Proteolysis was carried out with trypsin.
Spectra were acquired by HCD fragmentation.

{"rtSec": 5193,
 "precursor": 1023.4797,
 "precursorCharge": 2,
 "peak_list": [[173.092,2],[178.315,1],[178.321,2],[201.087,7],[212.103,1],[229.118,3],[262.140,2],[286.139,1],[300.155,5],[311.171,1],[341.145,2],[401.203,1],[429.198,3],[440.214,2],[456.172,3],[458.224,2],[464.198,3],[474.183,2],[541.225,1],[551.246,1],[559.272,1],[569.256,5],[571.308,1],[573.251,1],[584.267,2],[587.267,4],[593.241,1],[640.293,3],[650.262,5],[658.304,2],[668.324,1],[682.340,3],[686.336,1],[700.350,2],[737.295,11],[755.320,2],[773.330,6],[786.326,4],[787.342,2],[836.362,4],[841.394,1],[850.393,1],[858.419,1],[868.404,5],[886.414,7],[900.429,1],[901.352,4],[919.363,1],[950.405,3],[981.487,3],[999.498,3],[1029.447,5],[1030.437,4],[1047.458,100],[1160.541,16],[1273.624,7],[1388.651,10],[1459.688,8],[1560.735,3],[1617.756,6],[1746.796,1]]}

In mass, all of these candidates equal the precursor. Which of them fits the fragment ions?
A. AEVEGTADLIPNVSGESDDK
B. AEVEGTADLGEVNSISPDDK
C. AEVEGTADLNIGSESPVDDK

Which one? A, AEVEGTADLIPNVSGESDDK.

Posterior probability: 99%
Ion assignments: 173.09 [a2], 201.09 [b2], 212.10 [internal PN], 229.12 [internal EV], 262.14 [y2], 286.14 [internal VEG], 300.16 [b3], 311.17 [internal PNV], 401.20 [a4], 429.20 [b4], 464.20 [y4], 559.27 [a6], 569.26 [b6-H2O], 584.27 [internal PNVSGE], 587.27 [b6], 593.24 [y5], 640.29 [b7-H2O], 650.26 [y6], 658.30 [b7], 737.30 [y7], 755.32 [b8-H2O], 773.33 [b8], 836.36 [y8], 858.42 [a9], 868.40 [b9-H2O], 886.41 [b9], 950.41 [y9], 981.49 [b10-H2O], 999.50 [b10], 1029.45 [y10-H2O], 1030.44 [y10-NH3], 1047.46 [y10], 1160.54 [y11], 1273.62 [y12], 1388.65 [y13], 1459.69 [y14], 1560.74 [y15], 1617.76 [y16], 1746.80 [y17]